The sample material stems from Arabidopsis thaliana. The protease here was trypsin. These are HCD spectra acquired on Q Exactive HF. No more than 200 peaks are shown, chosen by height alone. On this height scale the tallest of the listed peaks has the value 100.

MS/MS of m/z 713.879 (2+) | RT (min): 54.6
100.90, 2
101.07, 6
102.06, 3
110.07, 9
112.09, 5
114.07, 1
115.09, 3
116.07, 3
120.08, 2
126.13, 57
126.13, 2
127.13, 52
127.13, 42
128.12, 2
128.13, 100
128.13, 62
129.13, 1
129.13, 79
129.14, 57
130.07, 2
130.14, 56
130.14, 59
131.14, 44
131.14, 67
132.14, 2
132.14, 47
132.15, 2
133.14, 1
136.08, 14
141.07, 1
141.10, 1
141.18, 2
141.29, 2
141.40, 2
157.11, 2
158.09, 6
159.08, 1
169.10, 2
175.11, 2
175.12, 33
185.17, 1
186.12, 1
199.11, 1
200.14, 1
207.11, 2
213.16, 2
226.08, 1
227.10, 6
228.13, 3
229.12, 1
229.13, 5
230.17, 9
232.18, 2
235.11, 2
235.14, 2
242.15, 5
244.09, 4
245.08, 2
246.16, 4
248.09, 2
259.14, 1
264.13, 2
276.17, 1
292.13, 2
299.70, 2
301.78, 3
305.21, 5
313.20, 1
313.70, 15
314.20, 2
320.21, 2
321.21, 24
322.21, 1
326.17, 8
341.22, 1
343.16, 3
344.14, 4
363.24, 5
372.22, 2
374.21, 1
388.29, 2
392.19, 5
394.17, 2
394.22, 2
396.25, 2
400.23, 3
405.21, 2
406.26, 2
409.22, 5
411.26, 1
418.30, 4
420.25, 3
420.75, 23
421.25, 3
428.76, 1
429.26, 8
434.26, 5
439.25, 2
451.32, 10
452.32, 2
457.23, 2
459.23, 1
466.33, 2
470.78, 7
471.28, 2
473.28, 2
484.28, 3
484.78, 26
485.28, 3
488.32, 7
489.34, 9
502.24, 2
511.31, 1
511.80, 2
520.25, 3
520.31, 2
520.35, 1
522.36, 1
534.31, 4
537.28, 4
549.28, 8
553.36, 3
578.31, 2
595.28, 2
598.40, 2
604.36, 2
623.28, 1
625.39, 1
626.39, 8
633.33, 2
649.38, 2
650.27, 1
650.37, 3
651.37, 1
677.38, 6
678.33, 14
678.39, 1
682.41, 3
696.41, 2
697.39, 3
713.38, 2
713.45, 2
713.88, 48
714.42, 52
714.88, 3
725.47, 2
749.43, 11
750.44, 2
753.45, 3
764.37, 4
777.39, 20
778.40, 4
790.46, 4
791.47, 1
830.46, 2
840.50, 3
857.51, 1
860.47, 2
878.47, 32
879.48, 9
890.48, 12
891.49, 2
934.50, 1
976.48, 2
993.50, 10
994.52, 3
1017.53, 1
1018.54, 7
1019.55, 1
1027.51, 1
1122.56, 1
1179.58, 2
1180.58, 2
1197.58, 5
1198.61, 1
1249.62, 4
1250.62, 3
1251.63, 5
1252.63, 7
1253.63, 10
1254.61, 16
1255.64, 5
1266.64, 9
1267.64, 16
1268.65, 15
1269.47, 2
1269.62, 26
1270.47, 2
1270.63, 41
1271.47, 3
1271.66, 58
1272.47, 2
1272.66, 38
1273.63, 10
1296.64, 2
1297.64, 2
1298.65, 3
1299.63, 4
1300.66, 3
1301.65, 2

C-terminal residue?
Arginine, written R.

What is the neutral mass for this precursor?
Neutral mass: 1425.743 Da; formula: (m/z − 1.00728) × 2.

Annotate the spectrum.
175.12: y1 +R, 246.16: y2 +A, 409.22: y3 +Y, 537.28: y4 +Q, 749.43: y6 +VL, 878.47: y7 +E, 993.50: y8 +D, 434.26: b1 +[TMTpro]-E, 549.28: b2 +D, 678.33: b3 +E, 777.39: b4 +V, 890.48: b5 +L, 1018.54: b6 +Q, 1252.63: b8 +YA, 157.11: y1-18, 158.09: y1-17, 229.13: y2-17, 392.19: y3-17, 520.25: y4-17, 633.33: y5-17, 860.47: y7-18, 406.26: a1, 713.88: p^2, 341.22: internal-VLQ, 344.14: internal-DEV, 405.21: internal-LQY, 457.23: internal-DEVL, 101.07: immonium Q, 102.06: immonium E, 112.09: immonium R-17, 136.08: immonium Y, 305.21: intact tag, 126.13: reporter ion, 126.13: reporter ion, 127.13: reporter ion, 127.13: reporter ion, 128.12: reporter ion, 128.13: reporter ion, 128.13: reporter ion, 129.13: reporter ion, 129.13: reporter ion, 129.14: reporter ion, 130.14: reporter ion, 130.14: reporter ion, 131.14: reporter ion, 131.14: reporter ion, 132.14: reporter ion, 132.14: reporter ion, 132.15: reporter ion, 133.14: reporter ion, 750.44: y6 isotope, 778.40: b4 isotope, 879.48: y7 isotope, 1019.55: b6 isotope, 1253.63: b8 isotope

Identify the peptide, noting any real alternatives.
[TMTpro]-EDEVLQYAR, 0.99

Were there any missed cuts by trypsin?
No missed sites.

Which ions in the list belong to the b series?
b1, b2, b3, b4, b5, b6 and b8.